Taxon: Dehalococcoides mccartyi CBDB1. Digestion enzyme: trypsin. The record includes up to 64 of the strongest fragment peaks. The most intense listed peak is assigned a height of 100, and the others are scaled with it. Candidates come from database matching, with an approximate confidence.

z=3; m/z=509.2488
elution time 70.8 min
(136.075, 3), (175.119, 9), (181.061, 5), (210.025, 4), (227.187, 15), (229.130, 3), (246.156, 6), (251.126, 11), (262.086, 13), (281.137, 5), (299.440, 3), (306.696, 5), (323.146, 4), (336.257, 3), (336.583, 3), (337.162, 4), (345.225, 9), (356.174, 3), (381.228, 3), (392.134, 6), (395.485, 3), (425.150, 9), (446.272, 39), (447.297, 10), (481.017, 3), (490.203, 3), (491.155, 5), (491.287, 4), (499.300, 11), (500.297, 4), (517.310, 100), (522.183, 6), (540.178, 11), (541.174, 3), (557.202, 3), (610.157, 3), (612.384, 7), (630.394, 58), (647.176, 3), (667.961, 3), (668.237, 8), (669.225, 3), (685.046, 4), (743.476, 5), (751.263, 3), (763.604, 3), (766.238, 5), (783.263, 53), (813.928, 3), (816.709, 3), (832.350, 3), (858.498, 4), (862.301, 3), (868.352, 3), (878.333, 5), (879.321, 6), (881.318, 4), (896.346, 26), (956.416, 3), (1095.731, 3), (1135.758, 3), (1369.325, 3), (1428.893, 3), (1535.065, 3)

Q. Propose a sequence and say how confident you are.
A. NM[+15.9949]YDQDLLATVAR
Reliability: near certain, 99%

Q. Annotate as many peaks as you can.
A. 136.075 immonium Y; 175.119 y1; 229.130 y2-NH3; 246.156 y2; 262.086 b2; 306.696 y6-H2O^2; 345.225 y3; 425.150 b3; 446.272 y4; 499.300 y5-H2O; 517.310 y5; 522.183 YDQD internal; 540.178 b4; 612.384 y6-H2O; 630.394 y6; 668.237 b5; 743.476 y7; 766.238 b6-NH3; 783.263 b6; 832.350 b7-CH4SO; 858.498 y8; 868.352 a7; 878.333 b7-H2O; 879.321 b7-NH3; 896.346 b7

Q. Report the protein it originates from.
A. Phospho-2-dehydro-3-deoxyheptonate aldolase (aroF, A0A916NUH4), residues 199 to 211.

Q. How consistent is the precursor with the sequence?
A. The error is +0.2 ppm, given a calculated m/z of 509.2487.